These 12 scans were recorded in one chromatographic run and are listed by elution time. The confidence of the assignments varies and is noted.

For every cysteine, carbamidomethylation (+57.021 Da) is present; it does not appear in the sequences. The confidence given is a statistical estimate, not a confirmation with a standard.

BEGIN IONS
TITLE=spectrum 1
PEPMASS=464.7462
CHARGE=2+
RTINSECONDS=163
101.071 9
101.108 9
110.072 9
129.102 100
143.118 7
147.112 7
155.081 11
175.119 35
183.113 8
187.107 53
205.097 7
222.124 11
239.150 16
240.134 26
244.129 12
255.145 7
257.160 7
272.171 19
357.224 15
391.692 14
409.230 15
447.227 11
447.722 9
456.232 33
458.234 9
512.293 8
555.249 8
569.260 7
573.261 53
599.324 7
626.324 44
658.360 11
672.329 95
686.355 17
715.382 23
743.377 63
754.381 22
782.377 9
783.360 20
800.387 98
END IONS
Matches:
1. KDNIPEGR [0.65]
2. other [0.35]
Peak annotations: 101.11: a1, 175.12: y1, 244.13: b2, 391.69: y7-18^2, 456.23: prec-17^2, 458.23: y4, 754.38: b7, 782.38: y7-18, 783.36: y7-17, 800.39: y7
Probable second peptide in the scan: RVQQSSGPA/2 at m/z 465.24, with 187.11: y2, 512.29: b4, 599.32: b5, 686.36: b6, 743.38: b7

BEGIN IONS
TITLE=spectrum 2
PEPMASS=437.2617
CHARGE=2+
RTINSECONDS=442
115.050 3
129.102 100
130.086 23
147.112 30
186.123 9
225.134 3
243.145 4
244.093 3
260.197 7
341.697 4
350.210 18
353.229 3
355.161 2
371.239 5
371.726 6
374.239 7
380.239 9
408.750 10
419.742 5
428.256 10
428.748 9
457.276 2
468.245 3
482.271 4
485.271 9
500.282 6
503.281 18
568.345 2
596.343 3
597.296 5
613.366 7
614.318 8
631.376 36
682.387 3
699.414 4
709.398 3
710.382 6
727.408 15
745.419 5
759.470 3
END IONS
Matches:
1. TLRENLK [0.80]
2. other [0.20]
Peak annotations: 129.10: y1-18, 130.09: y1-17, 147.11: y1, 244.09: internal-EN, 260.20: y2, 353.23: b3-18, 371.24: b3, 374.24: y3, 428.26: prec-18^2, 428.75: prec-17^2, 482.27: b4-18, 485.27: y4-18, 500.28: b4, 503.28: y4, 597.30: b5-17, 614.32: b5, 699.41: a6, 709.40: b6-18, 710.38: b6-17, 727.41: b6

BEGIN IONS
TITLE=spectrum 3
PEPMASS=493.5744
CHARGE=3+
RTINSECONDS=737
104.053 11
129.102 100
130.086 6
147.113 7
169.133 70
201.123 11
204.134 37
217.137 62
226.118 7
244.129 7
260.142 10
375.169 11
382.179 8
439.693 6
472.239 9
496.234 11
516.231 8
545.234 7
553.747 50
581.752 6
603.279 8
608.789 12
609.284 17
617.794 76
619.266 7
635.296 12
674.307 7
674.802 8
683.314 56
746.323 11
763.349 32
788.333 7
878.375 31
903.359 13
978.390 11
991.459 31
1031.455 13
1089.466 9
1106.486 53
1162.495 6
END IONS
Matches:
1. IMKDLDQCRDGK [0.99]
From protein: Protein S100-A10 (S100A10, P60903) | Location: 55-66 | Order taken from the database: C8-D10
Peak annotations: 104.05: immonium M, 129.10: y1-18, 130.09: y1-17, 147.11: y1, 204.13: y2, 217.14: a2, 244.13: internal-KD, 260.14: internal-MK, 375.17: internal-MKD, 382.18: y6^2, 439.69: y7^2, 472.24: internal-KDLD, 496.23: y8^2, 545.23: y9-17^2, 553.75: y9^2, 608.79: y10-18^2, 609.28: y10-17^2, 617.79: y10^2, 635.30: y5, 674.31: y11-18^2, 674.80: y11-17^2, 683.31: y11^2, 746.32: y6-17, 763.35: y6, 878.38: y7, 991.46: y8, 1089.47: y9-17, 1106.49: y9

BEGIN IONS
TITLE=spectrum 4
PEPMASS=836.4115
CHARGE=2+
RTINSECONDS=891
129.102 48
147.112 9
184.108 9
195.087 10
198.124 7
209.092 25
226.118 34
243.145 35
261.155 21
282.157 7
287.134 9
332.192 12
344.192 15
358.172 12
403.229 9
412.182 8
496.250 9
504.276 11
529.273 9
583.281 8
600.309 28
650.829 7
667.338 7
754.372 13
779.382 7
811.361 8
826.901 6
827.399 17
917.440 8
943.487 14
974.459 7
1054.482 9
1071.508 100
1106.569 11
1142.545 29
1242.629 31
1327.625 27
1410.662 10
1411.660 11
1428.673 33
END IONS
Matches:
1. SPGSTPTTPTSSQAPQK [0.60]
2. TGQAPGYSYTAANKNK with an M+1 precursor [0.20]
3. other [0.20]
Different peptides fit this precursor.
Peak annotations for the first candidate: 129.10: y1-18, 147.11: y1, 412.18: b5-18, 827.40: prec-18^2, 943.49: y9, 1242.63: y12

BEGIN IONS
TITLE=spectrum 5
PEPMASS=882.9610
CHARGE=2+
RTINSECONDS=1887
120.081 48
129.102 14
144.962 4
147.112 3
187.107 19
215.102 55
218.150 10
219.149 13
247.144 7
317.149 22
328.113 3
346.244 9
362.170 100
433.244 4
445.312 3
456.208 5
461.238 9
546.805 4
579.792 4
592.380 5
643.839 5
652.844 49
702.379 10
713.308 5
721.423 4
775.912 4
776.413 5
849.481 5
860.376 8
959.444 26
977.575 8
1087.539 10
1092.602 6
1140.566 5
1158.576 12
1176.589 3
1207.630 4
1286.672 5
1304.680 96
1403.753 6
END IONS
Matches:
1. DVFVPDDKQEFVKAK [0.99]
From protein: Myosin-7 (MYH7, P12883) | Location: 36-50 | Order taken from the database: D1-V2
Peak annotations: 120.08: immonium F, 129.10: y1-18, 147.11: y1, 187.11: a2, 215.10: b2, 218.15: y2, 219.15: internal-VF-28, 247.14: internal-VF, 328.11: internal-PDD, 346.24: y3, 362.17: b3, 433.24: a4, 445.31: y4, 456.21: internal-PDDK, 461.24: b4, 546.81: y9^2, 592.38: y5, 643.84: y11-18^2, 652.84: y11^2, 702.38: y12^2, 713.31: internal-PDDKQE, 721.42: y6, 775.91: y13^2, 776.41: y13^2 isotope, 849.48: y7, 977.58: y8, 1092.60: y9, 1207.63: y10, 1286.67: y11-18, 1304.68: y11, 1403.75: y12

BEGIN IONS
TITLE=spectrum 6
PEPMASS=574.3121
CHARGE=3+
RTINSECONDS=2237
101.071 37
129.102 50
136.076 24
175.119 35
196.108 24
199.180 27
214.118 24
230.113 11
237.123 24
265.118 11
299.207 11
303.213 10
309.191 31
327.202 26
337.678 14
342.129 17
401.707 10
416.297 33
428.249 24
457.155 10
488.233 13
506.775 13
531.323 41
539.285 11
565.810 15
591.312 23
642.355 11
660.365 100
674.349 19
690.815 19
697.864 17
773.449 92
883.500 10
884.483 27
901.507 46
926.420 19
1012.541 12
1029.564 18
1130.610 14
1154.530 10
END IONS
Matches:
1. FVM[Oxidation]VARMLPEDIKR [0.40]
2. FVMVARM[Oxidation]LPEDIKR [0.25]
3. FVM[Oxidation]VARMPLEDIKR [0.10]
4. other [0.25]
Peak annotations for the first candidate: 175.12: y1, 303.21: y2, 342.13: internal-PED, 416.30: y3, 531.32: y4, 642.36: y5-18, 660.37: y5

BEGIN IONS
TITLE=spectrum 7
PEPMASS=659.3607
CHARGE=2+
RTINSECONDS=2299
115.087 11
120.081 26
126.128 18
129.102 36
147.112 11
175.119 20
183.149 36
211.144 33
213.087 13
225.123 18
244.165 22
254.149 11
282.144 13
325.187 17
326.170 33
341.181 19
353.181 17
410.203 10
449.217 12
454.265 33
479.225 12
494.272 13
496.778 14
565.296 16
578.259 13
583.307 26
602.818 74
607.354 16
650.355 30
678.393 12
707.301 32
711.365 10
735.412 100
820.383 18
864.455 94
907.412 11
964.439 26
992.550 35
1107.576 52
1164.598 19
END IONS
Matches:
1. [Acetyl]-IPCRAALTFAR [0.50]
2. LPEGHLPEGAGLK [0.05]
3. other [0.45]
Different peptides fit this precursor.
Peak annotations for the first candidate: 120.08: immonium F, 175.12: y1, 494.27: y4, 607.35: y5, 650.36: prec-18^2, 678.39: y6, 711.37: b6

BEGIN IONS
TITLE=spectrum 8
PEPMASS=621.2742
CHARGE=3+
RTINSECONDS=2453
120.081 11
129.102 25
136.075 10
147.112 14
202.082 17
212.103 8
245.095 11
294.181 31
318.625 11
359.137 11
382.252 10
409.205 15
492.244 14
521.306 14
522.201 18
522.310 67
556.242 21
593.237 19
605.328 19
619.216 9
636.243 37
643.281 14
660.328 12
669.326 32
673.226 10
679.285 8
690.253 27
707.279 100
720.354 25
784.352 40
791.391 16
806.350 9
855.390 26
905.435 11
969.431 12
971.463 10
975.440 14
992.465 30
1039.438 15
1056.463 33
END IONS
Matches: unassigned

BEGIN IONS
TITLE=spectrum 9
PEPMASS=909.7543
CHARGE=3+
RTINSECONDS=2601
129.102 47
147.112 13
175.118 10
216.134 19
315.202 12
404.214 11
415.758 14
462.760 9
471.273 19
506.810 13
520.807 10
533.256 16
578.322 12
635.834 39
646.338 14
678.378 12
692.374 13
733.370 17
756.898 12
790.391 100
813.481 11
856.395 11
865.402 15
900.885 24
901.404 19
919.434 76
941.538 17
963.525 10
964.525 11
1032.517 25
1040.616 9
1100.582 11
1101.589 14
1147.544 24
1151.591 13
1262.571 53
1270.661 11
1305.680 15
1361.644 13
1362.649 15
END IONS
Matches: no reliable match

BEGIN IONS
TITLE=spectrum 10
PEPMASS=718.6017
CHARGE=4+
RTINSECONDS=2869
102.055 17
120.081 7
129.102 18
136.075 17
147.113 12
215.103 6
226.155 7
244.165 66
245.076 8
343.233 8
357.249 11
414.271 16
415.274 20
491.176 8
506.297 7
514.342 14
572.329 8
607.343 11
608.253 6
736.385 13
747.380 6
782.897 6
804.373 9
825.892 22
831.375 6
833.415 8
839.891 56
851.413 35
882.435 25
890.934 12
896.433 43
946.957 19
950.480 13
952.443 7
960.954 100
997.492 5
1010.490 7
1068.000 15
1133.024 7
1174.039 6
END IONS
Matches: no peptide assigned

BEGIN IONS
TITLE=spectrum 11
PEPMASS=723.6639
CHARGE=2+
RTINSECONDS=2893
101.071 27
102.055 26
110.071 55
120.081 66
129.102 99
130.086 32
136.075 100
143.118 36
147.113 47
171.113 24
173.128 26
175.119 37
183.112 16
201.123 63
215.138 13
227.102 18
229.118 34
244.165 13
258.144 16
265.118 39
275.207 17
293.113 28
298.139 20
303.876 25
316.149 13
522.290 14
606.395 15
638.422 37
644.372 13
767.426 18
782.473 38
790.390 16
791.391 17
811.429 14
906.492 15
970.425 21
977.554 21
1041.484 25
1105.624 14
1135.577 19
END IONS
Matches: unidentified

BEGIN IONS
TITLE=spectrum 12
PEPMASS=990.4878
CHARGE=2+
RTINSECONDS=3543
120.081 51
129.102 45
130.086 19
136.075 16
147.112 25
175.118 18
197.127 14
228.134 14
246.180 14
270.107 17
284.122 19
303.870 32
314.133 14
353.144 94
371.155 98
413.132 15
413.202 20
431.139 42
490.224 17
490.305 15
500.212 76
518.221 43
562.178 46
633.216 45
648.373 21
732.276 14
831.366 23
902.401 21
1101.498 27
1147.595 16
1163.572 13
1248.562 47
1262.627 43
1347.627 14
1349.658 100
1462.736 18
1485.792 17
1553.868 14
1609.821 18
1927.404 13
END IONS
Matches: unknown

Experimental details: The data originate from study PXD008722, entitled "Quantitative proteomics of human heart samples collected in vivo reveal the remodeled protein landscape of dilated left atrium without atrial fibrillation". The sample under study is from Homo sapiens. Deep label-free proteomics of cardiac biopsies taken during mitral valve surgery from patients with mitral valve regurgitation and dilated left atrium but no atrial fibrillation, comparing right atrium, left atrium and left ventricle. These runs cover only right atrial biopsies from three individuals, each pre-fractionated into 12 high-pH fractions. The sample: material: right atrium biopsy; clinical group: mitral valve regurgitation; fraction: 3. The peptides come from proteins digested with trypsin. MS/MS on Q Exactive, fragmentation by HCD.